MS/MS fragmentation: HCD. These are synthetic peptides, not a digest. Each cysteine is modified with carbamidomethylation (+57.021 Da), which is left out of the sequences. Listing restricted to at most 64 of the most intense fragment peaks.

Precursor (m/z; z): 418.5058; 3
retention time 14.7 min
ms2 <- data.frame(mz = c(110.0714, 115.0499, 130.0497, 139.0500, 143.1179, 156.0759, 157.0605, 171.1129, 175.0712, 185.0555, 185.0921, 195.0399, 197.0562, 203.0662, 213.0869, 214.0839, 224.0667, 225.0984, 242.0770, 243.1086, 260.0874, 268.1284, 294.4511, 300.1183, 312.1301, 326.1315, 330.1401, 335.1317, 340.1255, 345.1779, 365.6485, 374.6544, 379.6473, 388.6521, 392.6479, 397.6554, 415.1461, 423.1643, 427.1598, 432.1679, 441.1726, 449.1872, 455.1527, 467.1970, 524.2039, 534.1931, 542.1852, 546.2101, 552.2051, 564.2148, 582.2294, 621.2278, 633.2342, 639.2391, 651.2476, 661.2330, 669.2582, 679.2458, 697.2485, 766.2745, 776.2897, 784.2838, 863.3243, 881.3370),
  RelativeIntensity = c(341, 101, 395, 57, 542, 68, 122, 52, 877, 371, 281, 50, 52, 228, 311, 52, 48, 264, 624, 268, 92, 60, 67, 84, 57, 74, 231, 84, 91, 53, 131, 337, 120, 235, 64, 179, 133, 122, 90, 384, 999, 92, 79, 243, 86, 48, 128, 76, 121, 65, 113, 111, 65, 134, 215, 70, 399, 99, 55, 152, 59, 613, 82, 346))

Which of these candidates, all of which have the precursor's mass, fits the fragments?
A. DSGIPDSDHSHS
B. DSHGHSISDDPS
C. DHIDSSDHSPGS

Answer: A (DSGIPDSDHSHS). Count of matched b and y ions: 12 for A, 3 for B and 0 for C.

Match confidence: 0.99
Annotation:
m/z 243.1086: y_2 +HS
m/z 330.1401: y_3 +S
m/z 467.1970: y_4 +H
m/z 582.2294: y_5 +D
m/z 669.2582: y_6 +S
m/z 335.1317: y_6^2
m/z 784.2838: y_7 +D
m/z 392.6479: y_7^2
m/z 881.3370: y_8 +P
m/z 441.1726: y_8^2
m/z 203.0662: b_2 +DS
m/z 260.0874: b_3 +G
m/z 225.0984: y_2-H2O
m/z 312.1301: y_3-H2O
m/z 449.1872: y_4-H2O
m/z 564.2148: y_5-H2O
m/z 651.2476: y_6-H2O
m/z 766.2745: y_7-H2O
m/z 863.3243: y_8-H2O
m/z 432.1679: y_8-H2O^2
m/z 185.0555: b_2-H2O
m/z 242.0770: b_3-H2O
m/z 175.0712: a_2
m/z 143.1179: internal-GI-CO
m/z 171.1129: internal-GI
m/z 185.0921: internal-PD-CO
m/z 213.0869: internal-PD
m/z 300.1183: internal-PDS
m/z 340.1255: internal-SDH
m/z 415.1461: internal-PDSD
m/z 427.1598: internal-SDHS
m/z 455.1527: internal-DSDH
m/z 552.2051: internal-PDSDH
m/z 639.2391: internal-PDSDHS
m/z 110.0714: Imm-H